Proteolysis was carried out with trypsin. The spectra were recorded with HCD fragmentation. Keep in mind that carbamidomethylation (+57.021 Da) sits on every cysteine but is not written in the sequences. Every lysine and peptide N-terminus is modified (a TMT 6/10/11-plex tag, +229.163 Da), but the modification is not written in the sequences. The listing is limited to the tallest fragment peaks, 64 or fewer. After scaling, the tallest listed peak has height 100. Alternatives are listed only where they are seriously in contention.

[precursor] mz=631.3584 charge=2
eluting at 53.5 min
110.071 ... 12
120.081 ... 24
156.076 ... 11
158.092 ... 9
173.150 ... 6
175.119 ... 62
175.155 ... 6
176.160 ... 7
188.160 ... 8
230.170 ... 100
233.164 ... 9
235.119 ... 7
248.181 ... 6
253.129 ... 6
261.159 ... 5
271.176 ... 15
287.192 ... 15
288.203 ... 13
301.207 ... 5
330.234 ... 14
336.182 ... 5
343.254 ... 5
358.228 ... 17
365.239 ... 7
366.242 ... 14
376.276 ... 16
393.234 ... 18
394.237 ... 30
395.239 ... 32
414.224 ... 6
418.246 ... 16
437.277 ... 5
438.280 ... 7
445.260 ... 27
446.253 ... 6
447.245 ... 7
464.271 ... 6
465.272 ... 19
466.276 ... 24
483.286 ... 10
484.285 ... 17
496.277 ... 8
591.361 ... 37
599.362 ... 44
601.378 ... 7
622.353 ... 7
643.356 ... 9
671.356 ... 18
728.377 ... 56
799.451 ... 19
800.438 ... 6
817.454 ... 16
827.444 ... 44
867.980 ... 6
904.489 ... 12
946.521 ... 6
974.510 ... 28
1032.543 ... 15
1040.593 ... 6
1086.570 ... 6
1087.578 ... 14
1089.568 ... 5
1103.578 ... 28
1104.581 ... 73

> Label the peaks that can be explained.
[(175.12, "y1"), (288.20, "y2"), (591.36, "y5"), (817.45, "y7"), (904.49, "y8"), (287.19, "b1"), (358.23, "b2"), (445.26, "b3"), (671.36, "b5"), (728.38, "b6"), (827.44, "b7"), (974.51, "b8"), (158.09, "y1-NH3"), (271.18, "y2-NH3"), (418.25, "y3-NH3"), (799.45, "y7-H2O"), (330.23, "a2"), (643.36, "a5"), (946.52, "a8"), (622.35, "parent-H2O(2+)"), (233.16, "internal-FL-CO"), (261.16, "internal-FL"), (120.08, "imm. F"), (230.17, "cleaved tag")]

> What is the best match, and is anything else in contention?
GASPEGVFLR (high)

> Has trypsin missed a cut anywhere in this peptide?
Zero.

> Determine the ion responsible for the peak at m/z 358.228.
The annotation at m/z 358.228 is b2, which stands for the first 2 residues (GA), charge 1+.